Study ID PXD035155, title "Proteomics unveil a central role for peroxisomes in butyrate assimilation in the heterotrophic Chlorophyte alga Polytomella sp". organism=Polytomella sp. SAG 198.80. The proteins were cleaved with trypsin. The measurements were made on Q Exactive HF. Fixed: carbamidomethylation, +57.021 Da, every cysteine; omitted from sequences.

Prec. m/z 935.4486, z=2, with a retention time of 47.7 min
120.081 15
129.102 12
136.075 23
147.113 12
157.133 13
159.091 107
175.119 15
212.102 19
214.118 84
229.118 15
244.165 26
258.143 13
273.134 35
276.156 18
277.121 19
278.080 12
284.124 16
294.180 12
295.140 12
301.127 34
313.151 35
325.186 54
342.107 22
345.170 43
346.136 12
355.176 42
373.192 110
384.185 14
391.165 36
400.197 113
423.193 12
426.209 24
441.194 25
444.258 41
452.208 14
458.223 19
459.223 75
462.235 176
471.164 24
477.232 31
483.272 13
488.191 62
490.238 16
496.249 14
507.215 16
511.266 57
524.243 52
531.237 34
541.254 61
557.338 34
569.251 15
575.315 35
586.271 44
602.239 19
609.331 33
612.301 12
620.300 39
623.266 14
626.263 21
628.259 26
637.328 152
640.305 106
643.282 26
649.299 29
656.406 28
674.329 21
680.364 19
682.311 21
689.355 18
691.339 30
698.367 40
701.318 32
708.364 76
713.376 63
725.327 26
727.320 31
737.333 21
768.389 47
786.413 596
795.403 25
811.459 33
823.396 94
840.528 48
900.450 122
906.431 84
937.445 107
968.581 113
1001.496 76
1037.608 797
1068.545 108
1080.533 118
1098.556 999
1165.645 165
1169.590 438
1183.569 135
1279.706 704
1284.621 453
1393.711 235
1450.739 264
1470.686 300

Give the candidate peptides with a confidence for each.
VNWWDAPTNPNIWEK, near certain, 99%

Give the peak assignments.
129.10 y_1-H2O | 147.11 y_1 | 159.09 immonium W | 212.10 int. NP | 214.12 b_2 | 258.14 y_2-H2O | 273.13 int. NW-CO | 276.16 y_2 | 284.12 int. DAP | 295.14 int. PTN-H2O | 301.13 int. NW | 313.15 int. PTN | 325.19 int. PNI | 384.19 int. APTN | 400.20 b_3 | 462.24 y_3 | 488.19 int. WWD | 511.27 int. PNIW | 524.24 int. PTNPN | 569.25 b_4-NH3 | 575.32 y_4 | 586.27 b_4 | 637.33 int. PTNPNI | 640.31 int. PNIWE | 689.36 y_5 | 768.39 y_6-H2O | 786.41 y_6 | 900.45 y_7 | 1001.50 y_8 | 1080.53 y_9-H2O | 1098.56 y_9 | 1169.59 y_10 | 1284.62 y_11 | 1470.69 y_12

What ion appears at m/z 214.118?
For m/z 214.118, the assignment is b_2: the first 2 residues (VN), charge 1+.